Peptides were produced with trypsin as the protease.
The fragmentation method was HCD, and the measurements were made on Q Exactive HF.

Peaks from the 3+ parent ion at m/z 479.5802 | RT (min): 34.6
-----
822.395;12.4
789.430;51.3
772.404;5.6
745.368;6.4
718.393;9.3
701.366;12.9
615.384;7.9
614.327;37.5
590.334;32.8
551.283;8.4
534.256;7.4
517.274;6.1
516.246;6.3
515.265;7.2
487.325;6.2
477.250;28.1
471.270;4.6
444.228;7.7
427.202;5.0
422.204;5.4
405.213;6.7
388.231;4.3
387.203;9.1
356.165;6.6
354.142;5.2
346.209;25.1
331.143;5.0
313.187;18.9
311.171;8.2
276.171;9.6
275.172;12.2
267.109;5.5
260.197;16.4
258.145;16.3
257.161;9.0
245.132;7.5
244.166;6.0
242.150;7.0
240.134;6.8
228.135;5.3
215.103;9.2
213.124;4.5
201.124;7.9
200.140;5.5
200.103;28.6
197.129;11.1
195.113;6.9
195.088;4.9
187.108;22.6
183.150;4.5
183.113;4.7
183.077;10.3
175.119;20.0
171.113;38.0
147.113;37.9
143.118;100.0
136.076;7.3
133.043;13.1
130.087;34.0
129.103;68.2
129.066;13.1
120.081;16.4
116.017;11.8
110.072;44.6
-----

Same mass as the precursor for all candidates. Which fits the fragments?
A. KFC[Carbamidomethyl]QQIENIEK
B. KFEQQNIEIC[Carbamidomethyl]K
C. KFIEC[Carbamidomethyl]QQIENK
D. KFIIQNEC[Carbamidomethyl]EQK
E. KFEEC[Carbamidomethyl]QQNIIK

E
Count the b and y ions that match: 2 for A, 3 for B, 2 for C, 3 for D and 8 for E.

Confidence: 0.99
Peak assignments:
  120.08 immonium F
  129.10 y1-H2O
  130.09 y1-NH3
  133.04 immonium C(cam)
  147.11 y1
  244.17 y4++
  260.20 y2
  276.17 b2
  387.20 b3-H2O
  405.21 b3
  487.33 y4
  516.25 b4-H2O
  534.26 b4
  615.38 y5